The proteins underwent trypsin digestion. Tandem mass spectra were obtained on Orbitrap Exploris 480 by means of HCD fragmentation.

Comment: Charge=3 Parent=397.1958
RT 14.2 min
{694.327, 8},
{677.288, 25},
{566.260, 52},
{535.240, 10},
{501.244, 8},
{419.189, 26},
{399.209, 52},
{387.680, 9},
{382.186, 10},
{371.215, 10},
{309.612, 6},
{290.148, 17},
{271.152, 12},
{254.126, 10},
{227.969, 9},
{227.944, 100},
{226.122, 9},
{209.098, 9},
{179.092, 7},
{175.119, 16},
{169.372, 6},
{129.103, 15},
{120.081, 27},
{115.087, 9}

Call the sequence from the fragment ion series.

The precursor m/z of 397.1958 at charge 3+ translates to a neutral mass of 1188.566 Da.

y series (read from the C-terminus; start 19.018, water plus a proton):
y1 175.119: +156.101 = R
y2 290.148: +115.029 = D
y3 419.189: +129.041 = E
y4 566.260: +147.071 = F
y5 694.327: +128.067 = Q
Last y -> MH+ (whole peptide): 495.25 = residues left unassigned

b fragments, read from the N-terminus, starting with one proton (1.007):
b2 271.152: +270.145 = possibly N + R
b3 399.209: +128.057 = Q

Joining the ladders at b 399.209 and y 694.327: 97.04 = P

What the steps support is <gap 270.145>QPQFEDR; they leave the rest open.

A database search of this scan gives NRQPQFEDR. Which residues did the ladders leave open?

- NR: calculated 270.144, observed 270.145
Calculated mass 1188.564 Da; observed 1188.566 Da.

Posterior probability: 99%
Explained peaks:
* 175.119 = y1
* 290.148 = y2
* 419.189 = y3
* 566.260 = y4
* 694.327 = y5
* 271.152 = b2
* 399.209 = b3
* 677.288 = y5-NH3
* 387.680 = y6-NH3(2+)
* 254.126 = b2-NH3
* 382.186 = b3-NH3
* 371.215 = a3
* 501.244 = QPQF internal
* 120.081 = F immonium